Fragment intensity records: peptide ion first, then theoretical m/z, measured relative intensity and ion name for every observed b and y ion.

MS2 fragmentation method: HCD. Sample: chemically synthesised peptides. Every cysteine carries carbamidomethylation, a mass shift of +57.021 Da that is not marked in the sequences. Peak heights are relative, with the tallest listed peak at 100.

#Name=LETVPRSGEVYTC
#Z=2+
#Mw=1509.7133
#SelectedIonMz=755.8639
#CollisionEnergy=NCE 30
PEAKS
280.096, 100% = y(2)
179.048, 98% = y(1)
1068.478, 65% = y(9)
1231.632, 43% = b(11)
243.134, 37% = b(2)
344.182, 28% = b(3)
969.500, 26% = b(9)
1268.594, 21% = y(11)
1332.679, 18% = b(12)
443.159, 15% = y(3)

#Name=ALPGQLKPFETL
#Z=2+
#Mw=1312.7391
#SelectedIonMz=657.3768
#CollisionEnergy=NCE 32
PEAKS
565.316, 100% = y(10)^2
233.150, 49% = y(2)
606.313, 41% = y(5)
1129.625, 25% = y(10)
1032.572, 24% = y(9)
734.408, 22% = y(6)
132.102, 17% = y(1)
185.128, 14% = b(2)
847.492, 14% = y(7)
975.551, 6% = y(8)
362.192, 4% = y(3)
467.261, 3% = b(5)
509.261, 3% = y(4)
580.345, 3% = b(6)
621.858, 2% = y(11)^2
1081.604, 2% = b(10)

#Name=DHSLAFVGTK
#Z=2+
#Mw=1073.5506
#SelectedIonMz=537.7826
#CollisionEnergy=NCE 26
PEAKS
253.093, 100% = b(2)
822.472, 92% = y(8)
480.269, 27% = y(9)^2
735.440, 26% = y(7)
622.356, 18% = y(6)
340.125, 17% = b(3)
305.182, 15% = y(3)
551.319, 8% = y(5)
147.113, 7% = y(1)
524.246, 7% = b(5)
404.250, 6% = y(4)
453.209, 6% = b(4)
671.315, 6% = b(6)
770.383, 5% = b(7)
248.160, 4% = y(2)
827.405, 4% = b(8)
928.452, 2% = b(9)

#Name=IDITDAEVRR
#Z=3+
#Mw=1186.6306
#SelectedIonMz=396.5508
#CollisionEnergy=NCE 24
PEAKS
537.781, 100% = y(9)^2
480.267, 64% = y(8)^2
423.725, 20% = y(7)^2
315.688, 14% = y(5)^2
229.118, 9% = b(2)
373.201, 4% = y(6)^2
175.119, 2% = y(1)
215.648, 2% = y(3)^2

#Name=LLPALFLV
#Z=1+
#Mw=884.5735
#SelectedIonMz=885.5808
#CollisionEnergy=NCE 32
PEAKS
395.265, 100% = b(4)
655.418, 83% = b(6)
659.413, 70% = y(6)
508.349, 47% = b(5)
227.175, 23% = b(2)
324.228, 23% = b(3)
231.170, 17% = y(2)
768.502, 9% = b(7)
378.239, 6% = y(3)

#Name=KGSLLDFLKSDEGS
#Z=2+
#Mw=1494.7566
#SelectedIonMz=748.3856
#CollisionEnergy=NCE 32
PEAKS
874.503, 100% = b(8)
622.268, 82% = y(6)
602.832, 67% = b(11)^2
614.351, 65% = b(6)
499.324, 47% = b(5)
997.447, 47% = y(9)
386.240, 45% = b(4)
761.419, 45% = b(7)
667.354, 44% = b(12)^2
882.420, 36% = y(8)
1002.598, 36% = b(9)
735.352, 31% = y(7)
186.124, 29% = b(2)
695.864, 29% = b(13)^2
1110.531, 22% = y(10)
273.156, 18% = b(3)
494.173, 15% = y(5)
545.319, 15% = b(10)^2
1204.657, 15% = b(11)
1367.669, 15% = y(13)
292.114, 13% = y(3)
106.050, 11% = y(1)
163.071, 9% = y(2)
1089.630, 9% = b(10)
1310.647, 9% = y(12)
407.141, 7% = y(4)
1223.615, 5% = y(11)

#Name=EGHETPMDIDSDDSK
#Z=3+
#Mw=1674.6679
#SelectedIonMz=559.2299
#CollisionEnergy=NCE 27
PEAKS
666.258, 100% = y(6)
897.341, 56% = b(8)
894.369, 40% = y(8)
551.231, 36% = y(5)
554.221, 24% = b(5)
779.342, 23% = y(7)
449.174, 21% = b(8)^2
326.140, 15% = b(6)^2
234.145, 14% = y(2)
782.314, 10% = b(7)
464.199, 8% = y(4)
349.172, 6% = y(3)
561.735, 6% = y(10)^2
651.273, 6% = b(6)
147.113, 5% = y(1)
390.175, 5% = y(7)^2
453.173, 5% = b(4)
391.661, 4% = b(7)^2
324.130, 2% = b(3)
505.716, 2% = b(9)^2
1025.409, 2% = y(9)
333.632, 1% = y(6)^2

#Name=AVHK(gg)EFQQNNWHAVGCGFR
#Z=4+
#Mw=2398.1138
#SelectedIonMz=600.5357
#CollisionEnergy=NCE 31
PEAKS
596.261, 100% = y(5)
766.366, 97% = y(7)
695.329, 77% = y(6)
723.328, 72% = y(12)^2
659.299, 65% = y(11)^2
743.677, 49% = y(17)^3
903.425, 49% = y(8)
452.216, 40% = y(8)^2
308.172, 28% = b(3)
413.714, 27% = b(6)^2
545.256, 25% = y(9)^2
602.277, 24% = y(10)^2
175.119, 23% = y(1)
171.113, 21% = b(2)
539.240, 18% = y(4)
826.421, 18% = b(6)
477.743, 15% = b(7)^2
697.990, 14% = y(16)^3
379.209, 12% = y(3)
568.938, 10% = b(13)^3
860.892, 10% = y(14)^2

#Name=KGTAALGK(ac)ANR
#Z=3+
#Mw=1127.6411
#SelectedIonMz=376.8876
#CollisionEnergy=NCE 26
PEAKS
587.326, 100% = y(5)
360.199, 83% = y(3)
429.246, 74% = b(5)
530.305, 25% = y(4)
289.162, 16% = y(2)
542.330, 12% = b(6)
265.656, 10% = y(4)^2
358.208, 10% = b(4)
294.167, 9% = y(5)^2
175.119, 8% = y(1)
700.410, 6% = y(6)
599.351, 5% = b(7)
350.709, 4% = y(6)^2
769.457, 3% = b(8)
186.124, 2% = b(2)
287.171, 2% = b(3)
385.232, 2% = b(8)^2

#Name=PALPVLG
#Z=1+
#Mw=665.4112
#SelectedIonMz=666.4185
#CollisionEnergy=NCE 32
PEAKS
385.245, 100% = y(4)
282.181, 56% = b(3)
169.097, 51% = b(2)
478.302, 35% = b(5)
379.234, 20% = b(4)
591.386, 17% = b(6)
189.123, 15% = y(2)
498.329, 13% = y(5)
288.192, 5% = y(3)

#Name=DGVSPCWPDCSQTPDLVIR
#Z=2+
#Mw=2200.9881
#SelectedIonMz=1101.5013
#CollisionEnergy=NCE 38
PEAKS
1400.684, 100% = y(12)
500.355, 62% = y(4)
712.435, 47% = y(6)
175.119, 42% = y(1)
1188.604, 35% = y(10)
1028.573, 18% = y(9)
813.483, 16% = y(7)
1303.631, 12% = y(11)
272.124, 11% = b(3)
288.203, 11% = y(2)
387.271, 10% = y(3)
941.541, 9% = y(8)
359.156, 8% = b(4)
700.846, 8% = y(12)^2
793.885, 6% = y(13)^2
1586.763, 6% = y(13)
173.056, 5% = b(2)
616.240, 5% = b(6)
922.427, 2% = y(15)^2
1843.847, 2% = y(15)

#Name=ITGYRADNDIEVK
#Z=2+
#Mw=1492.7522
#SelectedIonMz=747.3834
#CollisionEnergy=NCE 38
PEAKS
1006.459, 100% = b(9)
147.113, 43% = y(1)
246.181, 29% = y(2)
1248.585, 26% = b(11)
777.389, 16% = b(7)
215.139, 12% = b(2)
1119.543, 10% = b(10)
503.733, 8% = b(9)^2
488.308, 5% = y(4)
591.325, 4% = b(5)
375.224, 3% = y(3)
891.432, 3% = b(8)
1347.654, 2% = b(12)
662.362, 1% = b(6)
1380.675, 1% = y(12)

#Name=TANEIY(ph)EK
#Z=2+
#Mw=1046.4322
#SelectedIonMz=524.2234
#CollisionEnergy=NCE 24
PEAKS
875.355, 100% = y(6)
173.092, 51% = b(2)
632.269, 38% = y(4)
519.185, 35% = y(3)
438.181, 33% = y(6)^2
416.178, 13% = b(4)
761.312, 10% = y(5)
287.135, 8% = b(3)
946.392, 8% = y(7)
473.700, 7% = y(7)^2
147.113, 4% = y(1)
276.155, 3% = y(2)
529.262, 3% = b(5)
772.291, 2% = b(6)